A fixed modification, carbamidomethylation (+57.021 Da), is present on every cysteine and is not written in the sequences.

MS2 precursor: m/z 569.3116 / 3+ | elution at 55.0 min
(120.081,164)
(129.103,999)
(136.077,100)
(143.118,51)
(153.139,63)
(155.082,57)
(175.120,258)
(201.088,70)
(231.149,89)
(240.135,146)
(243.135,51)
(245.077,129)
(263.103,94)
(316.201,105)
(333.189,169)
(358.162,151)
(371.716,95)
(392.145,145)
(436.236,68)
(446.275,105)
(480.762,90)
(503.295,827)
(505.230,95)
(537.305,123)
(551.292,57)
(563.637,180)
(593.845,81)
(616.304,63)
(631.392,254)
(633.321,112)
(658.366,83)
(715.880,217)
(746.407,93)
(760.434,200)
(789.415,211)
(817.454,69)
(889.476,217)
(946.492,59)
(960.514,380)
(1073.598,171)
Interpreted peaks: 175.120 (y1), 333.189 (y3), 446.275 (y4), 503.295 (y5), 631.392 (y6), 316.201 (y6^2+), 760.434 (y7), 889.476 (y8), 960.514 (y9), 480.762 (y9^2+), 1073.598 (y10), 537.305 (y10^2+), 593.845 (y11^2+), 658.366 (y12^2+), 715.880 (y13^2+), 789.415 (y14^2+), 633.321 (b5), 746.407 (b6), 817.454 (b7), 946.492 (b8), 371.716 (y7-H2O^2+), 436.236 (y8-H2O^2+), 616.304 (b5-NH3), 563.637 (p-NH3^3+), 201.088 (AE internal), 243.135 (Q[+0.9840]L internal), 245.077 (DQ[+0.9840] internal), 263.103 (FD internal), 358.162 (DQ[+0.9840]L internal), 392.145 (FDQ[+0.9840] internal), 505.230 (FDQ[+0.9840]L internal), 120.081 (imm. F)
Peptide: KFDQ[+0.9840]LLAEEKGISAR (98%)
Modifications: deamidation on Q4
Elemental formula: C75H124N20O25
Error: +4.9 ppm
Cleavages seen: 13 of 14
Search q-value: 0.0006
Protein: Myosin-10 (Myh10, Q61879)
Protein positions: 1452-1466
Organism: Mus musculus

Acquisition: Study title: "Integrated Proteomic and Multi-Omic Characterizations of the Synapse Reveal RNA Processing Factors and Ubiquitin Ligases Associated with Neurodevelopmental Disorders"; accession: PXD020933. Species in the dataset: Homo sapiens and Mus musculus. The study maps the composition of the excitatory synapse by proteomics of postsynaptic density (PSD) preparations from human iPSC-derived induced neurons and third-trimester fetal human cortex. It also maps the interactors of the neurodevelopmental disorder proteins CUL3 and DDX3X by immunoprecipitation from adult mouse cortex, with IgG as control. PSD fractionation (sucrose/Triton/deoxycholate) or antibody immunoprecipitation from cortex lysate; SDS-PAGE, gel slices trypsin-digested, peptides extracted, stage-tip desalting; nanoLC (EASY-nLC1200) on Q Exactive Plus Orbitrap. Sample conditions: material: cortex; genotype: wild type; treatment: immunoprecipitation with anti-CUL3; time: adult; extract: immunoprecipitate. Protease for the digest: trypsin. Fragment ions were generated by HCD.